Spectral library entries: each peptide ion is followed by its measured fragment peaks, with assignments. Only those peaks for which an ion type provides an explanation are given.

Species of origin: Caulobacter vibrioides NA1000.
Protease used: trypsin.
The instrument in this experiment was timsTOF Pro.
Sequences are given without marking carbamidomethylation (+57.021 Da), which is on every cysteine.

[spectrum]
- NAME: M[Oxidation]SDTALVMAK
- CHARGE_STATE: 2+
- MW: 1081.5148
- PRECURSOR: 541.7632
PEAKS
448.256 17.7 "y_4"
459.236 14.0 "y_9-H2O²⁺"
504.173 17.4 "b_5-H2O"
509.767 30.6 "precursor-CH4SO²⁺"
532.754 21.1 "precursor-H2O²⁺"
533.260 40.2 "precursor-NH3²⁺"
561.337 43.2 "y_5"
617.260 17.2 "b_6-H2O"
632.380 100.0 "y_6"
733.424 22.7 "y_7"
848.465 16.4 "y_8"
917.472 37.1 "y_9-H2O"
935.482 60.2 "y_9"
Posterior probability: 99%

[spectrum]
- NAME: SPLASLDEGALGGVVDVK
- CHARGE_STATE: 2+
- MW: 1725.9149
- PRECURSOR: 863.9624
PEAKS
246.179 2.2 "y_2"
298.172 1.9 "b_3"
361.206 4.5 "y_3"
369.214 14.1 "b_4"
456.251 2.0 "b_5"
460.276 2.4 "y_4"
551.314 3.8 "b_6-H2O"
673.389 5.5 "y_7"
684.347 5.2 "b_7"
914.530 4.0 "y_10"
941.456 1.5 "b_10"
1036.537 1.6 "b_11-H2O"
1054.529 1.6 "b_11"
1158.600 3.4 "y_12"
1267.651 2.0 "b_14"
1271.701 2.3 "y_13"
1726.919 100.0 "precursor"
Posterior probability: 99%

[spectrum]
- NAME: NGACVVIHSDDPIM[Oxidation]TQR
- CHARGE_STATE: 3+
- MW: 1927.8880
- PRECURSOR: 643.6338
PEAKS
243.111 34.5 "b_3"
386.115 7.1 "b_4-NH3"
502.203 8.4 "b_5"
551.252 10.7 "y_4"
562.930 7.4 "y_14³⁺"
575.750 15.8 "b_11-H2O²⁺"
608.275 17.5 "y_10²⁺"
664.814 8.0 "y_11²⁺"
697.397 9.9 "y_6-CH4SO"
744.363 6.3 "y_6-NH3"
761.395 28.2 "y_6"
1151.477 7.8 "b_11-NH3"
1168.497 12.2 "b_11"
1427.676 77.7 "y_12"
1526.762 33.4 "y_13"
1686.786 100.0 "y_14"
1757.826 30.9 "y_15"
1814.856 24.8 "y_16"
Posterior probability: 99%

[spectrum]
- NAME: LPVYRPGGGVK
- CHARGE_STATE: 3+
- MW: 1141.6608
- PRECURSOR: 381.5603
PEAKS
417.243 26.6 "y_5"
670.395 32.7 "y_7"
816.432 17.1 "y_8-NH3"
833.458 100.0 "y_8"
932.530 80.9 "y_9"
Posterior probability: 99%